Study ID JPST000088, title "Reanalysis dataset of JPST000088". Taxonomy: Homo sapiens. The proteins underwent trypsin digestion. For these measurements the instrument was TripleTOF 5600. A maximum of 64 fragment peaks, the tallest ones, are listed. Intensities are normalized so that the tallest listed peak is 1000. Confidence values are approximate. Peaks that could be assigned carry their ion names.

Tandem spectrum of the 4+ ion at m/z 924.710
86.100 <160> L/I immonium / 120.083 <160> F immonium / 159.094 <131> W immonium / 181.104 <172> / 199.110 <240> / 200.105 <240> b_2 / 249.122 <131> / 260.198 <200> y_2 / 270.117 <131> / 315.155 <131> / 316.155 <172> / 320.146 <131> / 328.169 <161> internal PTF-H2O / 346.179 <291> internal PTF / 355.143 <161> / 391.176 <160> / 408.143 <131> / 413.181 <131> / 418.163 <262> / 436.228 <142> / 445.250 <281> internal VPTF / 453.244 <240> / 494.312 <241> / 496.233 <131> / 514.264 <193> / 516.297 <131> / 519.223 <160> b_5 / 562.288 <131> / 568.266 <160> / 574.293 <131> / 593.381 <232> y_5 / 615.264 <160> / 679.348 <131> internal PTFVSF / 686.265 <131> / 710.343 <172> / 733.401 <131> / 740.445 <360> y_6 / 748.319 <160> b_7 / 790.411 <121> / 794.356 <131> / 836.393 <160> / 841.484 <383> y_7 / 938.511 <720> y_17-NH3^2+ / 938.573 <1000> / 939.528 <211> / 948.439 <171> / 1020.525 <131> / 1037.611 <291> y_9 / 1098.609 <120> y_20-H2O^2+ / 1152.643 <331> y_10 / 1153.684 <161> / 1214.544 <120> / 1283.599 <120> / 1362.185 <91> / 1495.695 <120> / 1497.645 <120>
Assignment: AQDGFTQWC[+57.0215]EQMLHALNTANNLDVPTFVSFLK - 0.90
Share of listed intensity explained: 40%; Backbone bonds with an ion: 9 of 31; Source protein: GRB10-interacting GYF protein 2 (GIGYF2, Q6Y7W6); Location: 1131-1162; Taxon: Homo sapiens; Neutral mass: 3694.811 Da; Order taken from the database: A1-Q2, D3-F5, T6-Q7, W8-L22, V24-P25, V28-F30, L31-K32